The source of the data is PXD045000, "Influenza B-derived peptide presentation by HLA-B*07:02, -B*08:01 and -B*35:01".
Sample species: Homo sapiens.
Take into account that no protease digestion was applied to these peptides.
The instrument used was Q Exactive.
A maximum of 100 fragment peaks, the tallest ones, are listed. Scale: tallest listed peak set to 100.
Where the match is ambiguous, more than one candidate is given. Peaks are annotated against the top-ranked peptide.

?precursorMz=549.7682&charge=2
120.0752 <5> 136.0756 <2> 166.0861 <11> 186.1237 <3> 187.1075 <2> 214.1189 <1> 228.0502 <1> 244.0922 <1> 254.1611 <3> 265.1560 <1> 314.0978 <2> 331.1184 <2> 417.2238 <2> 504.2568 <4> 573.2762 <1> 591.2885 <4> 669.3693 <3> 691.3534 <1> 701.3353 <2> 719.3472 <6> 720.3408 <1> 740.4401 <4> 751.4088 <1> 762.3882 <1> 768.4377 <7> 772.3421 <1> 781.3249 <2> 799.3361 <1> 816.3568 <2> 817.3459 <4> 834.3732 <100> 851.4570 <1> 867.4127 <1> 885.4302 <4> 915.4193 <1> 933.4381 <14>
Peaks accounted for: 166.09 is y1+, 265.16 is y2+, 254.16 is b2+, 417.22 is b3+, 504.26 is b4+, 591.29 is b5+, 719.35 is b6+, 834.37 is b7+, 933.44 is b8+, 573.28 is b5-H2O+, 701.34 is b6-H2O+, 816.36 is b7-H2O+, 817.35 is b7-NH3+, 691.35 is a6+, 244.09 is internal QD, 136.08 is imm Y
First choice: RPYSSQDVF - 99%
Share of listed intensity explained: 77% | Cleavages seen: 7 of 8 | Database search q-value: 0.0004 | Measured neutral mass: 1097.522 Da